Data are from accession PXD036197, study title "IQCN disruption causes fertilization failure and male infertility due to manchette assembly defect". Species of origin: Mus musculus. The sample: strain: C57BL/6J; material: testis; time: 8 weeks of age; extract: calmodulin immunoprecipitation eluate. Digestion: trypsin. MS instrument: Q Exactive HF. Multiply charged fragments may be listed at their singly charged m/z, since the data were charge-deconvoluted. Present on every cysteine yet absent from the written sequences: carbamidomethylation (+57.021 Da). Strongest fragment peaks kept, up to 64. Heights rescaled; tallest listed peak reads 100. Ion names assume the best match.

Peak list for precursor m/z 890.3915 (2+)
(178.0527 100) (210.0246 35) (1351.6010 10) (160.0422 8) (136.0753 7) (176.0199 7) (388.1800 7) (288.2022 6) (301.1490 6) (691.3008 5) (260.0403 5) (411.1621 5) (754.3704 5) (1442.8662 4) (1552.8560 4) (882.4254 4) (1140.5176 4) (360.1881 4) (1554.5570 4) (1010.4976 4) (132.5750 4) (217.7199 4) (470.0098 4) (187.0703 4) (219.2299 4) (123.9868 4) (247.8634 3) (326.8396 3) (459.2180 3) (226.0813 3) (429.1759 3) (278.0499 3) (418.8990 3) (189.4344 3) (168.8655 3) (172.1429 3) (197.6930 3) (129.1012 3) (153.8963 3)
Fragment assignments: 136.0753 Y immonium, 187.0703 b2, 288.2022 y2, 411.1621 b4-H2O, 429.1759 b4, 754.3704 y6, 882.4254 y7, 1010.4976 y8, 1351.6010 y11
Candidate: ADQNPDEQQSYSEIR
Reliability: good
PTMs: none
Formula: C72H110N22O31
Explained intensity: 16%
Cleavages seen: 6 of 14
Organism: Mus musculus
Neutral mass: 1778.768 Da
Order not fixed by the main ion series: A1-D2, Q3-N4, P5-E7, S10-E13, I14-R15